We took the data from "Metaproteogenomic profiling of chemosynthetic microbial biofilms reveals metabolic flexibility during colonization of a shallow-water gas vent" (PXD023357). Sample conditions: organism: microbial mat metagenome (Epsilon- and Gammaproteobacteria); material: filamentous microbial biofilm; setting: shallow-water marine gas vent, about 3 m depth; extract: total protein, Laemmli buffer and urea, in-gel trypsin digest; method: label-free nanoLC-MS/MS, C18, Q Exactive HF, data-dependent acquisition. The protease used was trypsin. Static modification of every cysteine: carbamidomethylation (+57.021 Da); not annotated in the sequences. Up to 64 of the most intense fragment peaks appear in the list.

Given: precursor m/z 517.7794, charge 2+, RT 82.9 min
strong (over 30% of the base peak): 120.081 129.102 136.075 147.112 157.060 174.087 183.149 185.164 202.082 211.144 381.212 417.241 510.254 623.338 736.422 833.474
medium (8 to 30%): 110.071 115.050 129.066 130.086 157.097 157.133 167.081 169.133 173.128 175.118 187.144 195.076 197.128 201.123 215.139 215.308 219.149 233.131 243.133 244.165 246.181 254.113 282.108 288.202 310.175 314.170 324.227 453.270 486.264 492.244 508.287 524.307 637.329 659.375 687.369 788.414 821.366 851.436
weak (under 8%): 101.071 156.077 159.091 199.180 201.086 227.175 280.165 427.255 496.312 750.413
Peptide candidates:
#1 NSPLLEAYK	near certain
PTMs: none
Matched intensity: 64%
Cleavages seen: 7 of 8
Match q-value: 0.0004
Measured neutral mass: 1033.544 Da
Assigned peaks:
129.102 → y1-H2O
130.086 → y1-NH3
136.075 → imm. Y
147.112 → y1
174.087 → a2
183.149 → PL-CO internal
199.180 → LL-CO internal
201.086 → EA internal
202.082 → b2
211.144 → PL internal
215.139 → LE-CO internal
227.175 → LL internal
243.133 → LE internal
282.108 → b3-NH3
310.175 → y2
314.170 → LEA internal
324.227 → PLL internal
381.212 → y3
417.241 → y7++
427.255 → LLEA internal
453.270 → PLLE internal
492.244 → y4-H2O
510.254 → y4
524.307 → PLLEA internal
623.338 → y5
687.369 → PLLEAY internal
736.422 → y6
833.474 → y7